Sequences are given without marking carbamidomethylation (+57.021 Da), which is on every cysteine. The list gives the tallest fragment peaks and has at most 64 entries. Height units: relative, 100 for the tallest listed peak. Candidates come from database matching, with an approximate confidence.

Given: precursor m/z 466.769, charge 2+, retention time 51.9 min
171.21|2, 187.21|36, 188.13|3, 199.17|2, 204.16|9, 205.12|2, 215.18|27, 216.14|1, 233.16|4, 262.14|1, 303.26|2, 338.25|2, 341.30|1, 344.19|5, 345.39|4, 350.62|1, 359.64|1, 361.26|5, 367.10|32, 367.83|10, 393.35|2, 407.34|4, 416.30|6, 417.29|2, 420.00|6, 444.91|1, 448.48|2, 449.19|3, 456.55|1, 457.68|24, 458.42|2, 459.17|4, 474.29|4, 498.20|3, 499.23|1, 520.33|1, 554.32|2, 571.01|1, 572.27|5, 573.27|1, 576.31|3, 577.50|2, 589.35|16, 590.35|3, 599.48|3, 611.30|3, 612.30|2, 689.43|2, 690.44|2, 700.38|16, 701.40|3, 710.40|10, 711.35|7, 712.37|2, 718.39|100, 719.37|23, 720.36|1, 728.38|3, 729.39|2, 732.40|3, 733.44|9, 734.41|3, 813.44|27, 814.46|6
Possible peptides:
* TLEDLKIT, 0.99
Modifications: none; Formula: C41H73N9O15; Theoretical neutral mass: 931.5226 Da; Bond coverage: 7 of 7; From protein: Monocyte differentiation antigen CD14 (CD14, P08571); Species: Homo sapiens; Termini: one end was not made by the enzyme; Residues the ladder does not order: none
Peak labels: 187.21 = a2 | 215.18 = b2 | 233.16 = y2 | 361.26 = y3 | 416.30 = y7++ | 457.68 = prec-H2O++ | 459.17 = b4 | 474.29 = y4 | 572.27 = b5 | 573.27 = b5 iso1 | 589.35 = y5 | 590.35 = y5 iso1 | 700.38 = b6 | 718.39 = y6 | 719.37 = y6 iso1 | 813.44 = b7

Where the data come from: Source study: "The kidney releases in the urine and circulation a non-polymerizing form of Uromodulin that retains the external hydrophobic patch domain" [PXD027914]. Sample from Homo sapiens. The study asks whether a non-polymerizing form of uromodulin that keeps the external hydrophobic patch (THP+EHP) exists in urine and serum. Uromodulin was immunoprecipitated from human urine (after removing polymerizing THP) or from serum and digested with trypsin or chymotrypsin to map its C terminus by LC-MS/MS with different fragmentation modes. Conditions of this sample: method: Orbitrap Fusion Lumos, chymotrypsin digest, CID. Digestion of the proteins employed chymotrypsin. Spectra were acquired by CID fragmentation. MS2 resolution: low (0.5 m/z tolerance).